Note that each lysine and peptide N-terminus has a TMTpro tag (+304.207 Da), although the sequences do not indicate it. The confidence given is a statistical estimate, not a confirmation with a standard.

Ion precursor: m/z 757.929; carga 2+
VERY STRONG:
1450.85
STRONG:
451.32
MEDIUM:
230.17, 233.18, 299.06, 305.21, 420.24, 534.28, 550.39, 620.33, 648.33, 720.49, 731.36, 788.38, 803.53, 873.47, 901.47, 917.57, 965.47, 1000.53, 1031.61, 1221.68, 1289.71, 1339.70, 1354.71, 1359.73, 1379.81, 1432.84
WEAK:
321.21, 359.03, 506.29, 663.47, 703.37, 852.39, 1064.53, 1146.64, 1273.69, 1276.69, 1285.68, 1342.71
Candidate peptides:
#1 DNNM(ox)GLVK [0.99]
PTMs: oxidation on M4; Monoisotopic mass: 1513.8420 Da; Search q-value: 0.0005
Fragment matches: 451.32 is y1, 550.39 is y2, 663.47 is y3, 720.49 is y4, 420.24 is b1, 534.28 is b2, 648.33 is b3, 852.39 is b5, 965.47 is b6, 1064.53 is b7, 803.53 is y5-64, 917.57 is y6-64, 1031.61 is y7-64, 731.36 is b4-64, 788.38 is b5-64, 901.47 is b6-64, 1000.53 is b7-64, 506.29 is a2, 620.33 is a3, 305.21 is intact tag

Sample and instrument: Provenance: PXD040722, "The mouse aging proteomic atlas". Species sampled: Mus musculus. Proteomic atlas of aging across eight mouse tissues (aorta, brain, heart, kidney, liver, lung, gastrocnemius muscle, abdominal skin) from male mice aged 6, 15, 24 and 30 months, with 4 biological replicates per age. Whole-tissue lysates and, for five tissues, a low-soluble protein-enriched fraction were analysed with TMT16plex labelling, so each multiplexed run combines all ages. Recorded for this sample: strain: C57BL/6J; genotype: wild type; mixed in run: ages 6, 15, 24 and 30 months. Enzyme: trypsin. Data acquired on Orbitrap Fusion Lumos.